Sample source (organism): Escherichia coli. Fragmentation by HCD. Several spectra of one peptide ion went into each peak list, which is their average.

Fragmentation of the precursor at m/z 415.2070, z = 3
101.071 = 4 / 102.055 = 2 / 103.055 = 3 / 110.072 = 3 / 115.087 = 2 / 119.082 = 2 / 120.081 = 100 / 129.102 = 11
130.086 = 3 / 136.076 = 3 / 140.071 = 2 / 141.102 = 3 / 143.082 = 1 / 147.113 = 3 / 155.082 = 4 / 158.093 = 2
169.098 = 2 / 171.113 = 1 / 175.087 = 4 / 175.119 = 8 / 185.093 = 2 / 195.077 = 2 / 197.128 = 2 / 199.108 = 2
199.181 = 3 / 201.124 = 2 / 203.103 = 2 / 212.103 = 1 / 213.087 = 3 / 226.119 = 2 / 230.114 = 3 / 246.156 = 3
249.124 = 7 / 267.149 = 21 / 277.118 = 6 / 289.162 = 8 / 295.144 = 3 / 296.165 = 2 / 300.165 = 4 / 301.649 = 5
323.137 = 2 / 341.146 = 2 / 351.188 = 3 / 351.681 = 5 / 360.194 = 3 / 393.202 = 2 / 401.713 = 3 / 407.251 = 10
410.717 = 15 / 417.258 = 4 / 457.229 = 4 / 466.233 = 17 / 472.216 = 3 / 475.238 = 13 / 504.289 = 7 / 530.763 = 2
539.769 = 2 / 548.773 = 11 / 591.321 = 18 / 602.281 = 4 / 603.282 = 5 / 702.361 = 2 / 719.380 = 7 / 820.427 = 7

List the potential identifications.
FFETQSSKGGR 99%

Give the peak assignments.
175.12  y1
289.16  y3
417.26  y4
504.29  y5
591.32  y6
296.17  y6++
719.38  y7
360.19  y7++
820.43  y8
410.72  y8++
475.24  y9++
548.77  y10++
295.14  b2
158.09  y1-NH3
351.19  y7-H2O++
351.68  y7-NH3++
401.71  y8-H2O++
466.23  y9-H2O++
539.77  y10-H2O++
267.15  a2
212.10  int TQ-H2O
230.11  int TQ
249.12  int FE-CO
277.12  int FE
101.07  Imm-Q
102.06  Imm-E
120.08  Imm-F

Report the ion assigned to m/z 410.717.
What appears at m/z 410.717 is y8++, namely the last 8 residues (TQSSKGGR), charge 2+.

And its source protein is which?
Protein YdgH (ydgH, P76177), residues 227 to 237.